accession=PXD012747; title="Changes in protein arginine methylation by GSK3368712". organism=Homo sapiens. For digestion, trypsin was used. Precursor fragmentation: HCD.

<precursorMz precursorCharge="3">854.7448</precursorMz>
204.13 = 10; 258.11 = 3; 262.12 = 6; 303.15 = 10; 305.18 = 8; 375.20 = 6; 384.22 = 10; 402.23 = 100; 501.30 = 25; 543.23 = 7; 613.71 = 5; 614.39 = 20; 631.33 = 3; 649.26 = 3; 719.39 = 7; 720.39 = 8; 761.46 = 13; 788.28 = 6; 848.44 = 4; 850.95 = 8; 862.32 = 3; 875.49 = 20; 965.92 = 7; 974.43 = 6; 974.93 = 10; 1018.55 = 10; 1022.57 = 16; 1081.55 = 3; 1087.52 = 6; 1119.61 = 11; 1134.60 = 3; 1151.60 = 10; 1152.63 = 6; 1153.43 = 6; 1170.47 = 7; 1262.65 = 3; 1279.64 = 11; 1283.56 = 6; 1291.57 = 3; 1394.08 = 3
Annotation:
204.13  y2
258.11  internal QE
262.12  internal FN
305.18  y3
375.20  internal NFI
384.22  y4-H2O
402.23  y4
501.30  y5
543.23  b5
614.39  y6
631.33  y11-H2O++
761.46  y7
788.28  b7-NH3
850.95  y16++
862.32  b8
875.49  y8
1022.57  y9
1151.60  y10
1153.43  b12-NH3
1170.47  b12
1262.65  y11-NH3
Proposed peptide: GQGNWN[Deamidated]M[Oxidation]GPPGGLQEFNFIVPTGK, probability 75%; or GQGN[Deamidated]WNM[Oxidation]GPPGGLQEFNFIVPTGK, probability 5%; or GQ[Deamidated]GNWNM[Oxidation]GPPGGLQEFNFIVPTGK, probability 5%; or GQGNWNM[Oxidation]GPPGGLQEFNFIVPTGK isolated at M+1, probability 5%
Source protein: Far upstream element-binding protein 1 (FUBP1, Q96AE4) | Measured neutral mass: 2561.213 Da